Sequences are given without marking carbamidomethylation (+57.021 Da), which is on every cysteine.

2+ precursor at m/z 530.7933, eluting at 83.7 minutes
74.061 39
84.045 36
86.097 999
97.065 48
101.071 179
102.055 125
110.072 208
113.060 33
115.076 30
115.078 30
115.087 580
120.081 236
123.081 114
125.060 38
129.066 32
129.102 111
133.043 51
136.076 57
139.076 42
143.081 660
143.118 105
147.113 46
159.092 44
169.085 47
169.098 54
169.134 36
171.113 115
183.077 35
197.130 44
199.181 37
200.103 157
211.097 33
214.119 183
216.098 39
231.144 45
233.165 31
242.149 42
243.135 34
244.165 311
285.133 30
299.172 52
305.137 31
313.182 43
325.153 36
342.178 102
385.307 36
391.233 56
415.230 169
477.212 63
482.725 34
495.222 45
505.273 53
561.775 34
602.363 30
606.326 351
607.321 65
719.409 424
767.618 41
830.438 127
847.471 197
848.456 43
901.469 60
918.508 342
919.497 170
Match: [+43.0058]-VAQLTNFPK - almost certain
PTMs: carbamylation on the N-terminus
Molecular formula: C48H77N13O14
Mass error: +0.7 ppm
From protein: Pogo transposable element with ZNF domain (POGZ, Q7Z3K3)
Protein's organism: Homo sapiens
Interpreted peaks: 74.06 is immonium T; 84.05 is immonium Q-NH3; 86.10 is immonium L/I; 101.07 is immonium Q; 115.09 is a1; 120.08 is immonium F; 129.10 is y1-H2O; 143.08 is b1; 147.11 is y1; 200.10 is internal AQ; 214.12 is b2; 216.10 is internal TN; 242.15 is internal QL; 244.17 is y2; 325.15 is b3-NH3; 342.18 is b3; 391.23 is y3; 415.23 is y7-H2O²⁺; 505.27 is y4; 606.33 is y5; 719.41 is y6; 830.44 is y7-NH3; 847.47 is y7; 901.47 is y8-NH3; 918.51 is y8

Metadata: Species of origin: Homo sapiens. The sample: strain: U2OS; treatment: hydroxyurea; time: 2 h; extract: His10-SUMO-2 conjugate purification (denaturing). The protease here was trypsin. These are HCD spectra.